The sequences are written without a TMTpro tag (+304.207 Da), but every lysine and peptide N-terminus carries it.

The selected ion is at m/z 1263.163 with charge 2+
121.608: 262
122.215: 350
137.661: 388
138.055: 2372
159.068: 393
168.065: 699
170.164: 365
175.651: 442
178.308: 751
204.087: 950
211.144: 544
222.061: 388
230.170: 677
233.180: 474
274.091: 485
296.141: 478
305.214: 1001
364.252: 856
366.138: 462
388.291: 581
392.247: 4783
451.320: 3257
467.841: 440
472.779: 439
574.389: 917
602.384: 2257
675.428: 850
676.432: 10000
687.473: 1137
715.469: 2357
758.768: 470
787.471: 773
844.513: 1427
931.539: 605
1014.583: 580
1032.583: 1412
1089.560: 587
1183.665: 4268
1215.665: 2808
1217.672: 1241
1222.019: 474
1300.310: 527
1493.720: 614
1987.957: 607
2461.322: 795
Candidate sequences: {"SPLIESTANM[+15.9949]ENNQPQK": "99%"}
Chemical formula: C94[13C]14H179N25[15N]4O37S
Theoretical neutral mass: 2524.3088 Da
From protein: Protein phosphatase 1 regulatory subunit 12A (Ppp1r12a, Q9DBR7)
Location: 299-315
Order taken from the database: P2-L3, A8-N9, M10-Q14, P15-Q16
Explained peaks: y3 at 676.432, b1 at 392.247, y1 at 451.320, b4 at 715.469, b3 at 602.384, b5 at 844.513, b7 at 1032.583, b9 at 1217.672, a4 at 687.473, whole tag at 305.214, a3 at 574.389, a1 at 364.252, y4-17 at 787.471, b6 at 931.539, b7-18 at 1014.583, int PL at 211.144

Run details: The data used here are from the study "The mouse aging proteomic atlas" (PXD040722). Source organism: Mus musculus. Experimental condition: strain: C57BL/6J; genotype: wild type; mixed in run: ages 6, 15, 24 and 30 months. Digest: trypsin. These spectra were measured on Orbitrap Fusion Lumos.